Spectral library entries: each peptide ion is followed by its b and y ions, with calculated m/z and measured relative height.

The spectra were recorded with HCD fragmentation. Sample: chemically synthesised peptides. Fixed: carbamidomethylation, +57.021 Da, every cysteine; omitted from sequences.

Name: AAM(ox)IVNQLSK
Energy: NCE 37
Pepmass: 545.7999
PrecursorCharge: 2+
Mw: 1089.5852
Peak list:
(143.081 : 37) "b(2)"
(147.113 : 18) "y(1)"
(234.145 : 44) "y(2)"
(290.117 : 57) "b(3)"
(347.229 : 27) "y(3)"
(403.201 : 11) "b(4)"
(474.763 : 3) "y(8)^2+"
(475.287 : 15) "y(4)"
(502.269 : 3) "b(5)"
(589.330 : 65) "y(5)"
(688.399 : 100) "y(6)"
(801.483 : 64) "y(7)"
(948.518 : 8) "y(8)"

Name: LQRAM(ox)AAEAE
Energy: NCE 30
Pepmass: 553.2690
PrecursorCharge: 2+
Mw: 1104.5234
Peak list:
(148.060 : 83) "y(1)"
(219.098 : 92) "y(2)"
(242.150 : 9) "b(2)"
(308.665 : 5) "b(5)^2+"
(344.184 : 25) "b(6)^2+"
(348.140 : 6) "y(3)"
(379.703 : 42) "b(7)^2+"
(398.251 : 8) "b(3)"
(444.224 : 50) "b(8)^2+"
(479.742 : 11) "b(9)^2+"
(616.324 : 24) "b(5)"
(687.361 : 26) "b(6)"
(758.398 : 53) "b(7)"
(864.388 : 8) "y(8)"
(887.440 : 100) "b(8)"
(958.477 : 36) "b(9)"

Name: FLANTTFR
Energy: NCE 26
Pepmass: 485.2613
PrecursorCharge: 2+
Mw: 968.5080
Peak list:
(175.119 : 2) "y(1)"
(261.160 : 28) "b(2)"
(322.187 : 2) "y(2)"
(332.197 : 4) "b(3)"
(411.727 : 2) "y(7)^2+"
(423.235 : 4) "y(3)"
(524.283 : 6) "y(4)"
(638.326 : 21) "y(5)"
(709.363 : 100) "y(6)"
(822.447 : 10) "y(7)"

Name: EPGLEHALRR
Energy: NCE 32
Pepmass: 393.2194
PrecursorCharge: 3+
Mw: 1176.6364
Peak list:
(175.119 : 34) "y(1)"
(258.174 : 7) "y(4)^2+"
(326.704 : 41) "y(5)^2+"
(391.225 : 41) "y(6)^2+"
(444.304 : 6) "y(3)"
(447.767 : 11) "y(7)^2+"
(476.278 : 100) "y(8)^2+"
(515.341 : 6) "y(4)"
(524.804 : 5) "y(9)^2+"
(652.400 : 2) "y(5)"

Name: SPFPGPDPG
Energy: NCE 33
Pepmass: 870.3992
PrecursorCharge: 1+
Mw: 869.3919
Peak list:
(173.092 : 26) "y(2)"
(185.092 : 8) "b(2)"
(288.119 : 2) "y(3)"
(332.160 : 7) "b(3)"
(385.172 : 11) "y(4)"
(429.213 : 4) "b(4)"
(442.193 : 9) "y(5)"
(486.235 : 5) "b(5)"
(539.246 : 100) "y(6)"
(686.314 : 16) "y(7)"
(698.314 : 8) "b(7)"
(783.367 : 2) "y(8)"

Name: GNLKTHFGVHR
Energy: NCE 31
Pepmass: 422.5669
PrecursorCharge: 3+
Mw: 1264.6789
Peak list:
(156.593 : 1) "y(2)^2+"
(172.072 : 37) "b(2)"
(175.119 : 35) "y(1)"
(206.127 : 3) "y(3)^2+"
(234.638 : 4) "y(4)^2+"
(285.156 : 1) "b(3)"
(308.172 : 25) "y(5)^2+"
(312.178 : 36) "y(2)"
(326.182 : 15) "b(6)^2+"
(376.701 : 37) "y(6)^2+"
(399.716 : 1) "b(7)^2+"
(411.246 : 14) "y(3)"
(427.225 : 36) "y(7)^2+"
(428.227 : 3) "b(8)^2+"
(468.268 : 100) "y(4)"
(491.272 : 60) "y(8)^2+"
(514.298 : 5) "b(5)"
(546.291 : 1) "b(10)^2+"
(547.815 : 48) "y(9)^2+"
(604.836 : 1) "y(10)^2+"
(615.336 : 77) "y(5)"
(651.357 : 17) "b(6)"
(752.395 : 24) "y(6)"
(853.443 : 18) "y(7)"

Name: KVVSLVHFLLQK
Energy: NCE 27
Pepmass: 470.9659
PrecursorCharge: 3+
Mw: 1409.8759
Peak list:
(147.113 : 20) "y(1)"
(228.171 : 5) "b(2)"
(275.171 : 8) "y(2)"
(327.239 : 3) "b(3)"
(382.245 : 22) "b(7)^2+"
(388.255 : 10) "y(3)"
(393.237 : 38) "y(6)^2+"
(442.771 : 8) "y(7)^2+"
(455.779 : 17) "b(8)^2+"
(499.313 : 7) "y(8)^2+"
(501.340 : 17) "y(4)"
(512.321 : 18) "b(9)^2+"
(527.355 : 10) "b(5)"
(542.829 : 38) "y(9)^2+"
(568.863 : 15) "b(10)^2+"
(592.364 : 100) "y(10)^2+"
(626.424 : 18) "b(6)"
(632.892 : 7) "b(11)^2+"
(641.898 : 63) "y(11)^2+"
(648.408 : 42) "y(5)"
(763.482 : 5) "b(7)"
(785.467 : 30) "y(6)"
(884.535 : 10) "y(7)"
(910.551 : 3) "b(8)"
(997.619 : 3) "y(8)"
(1084.651 : 12) "y(9)"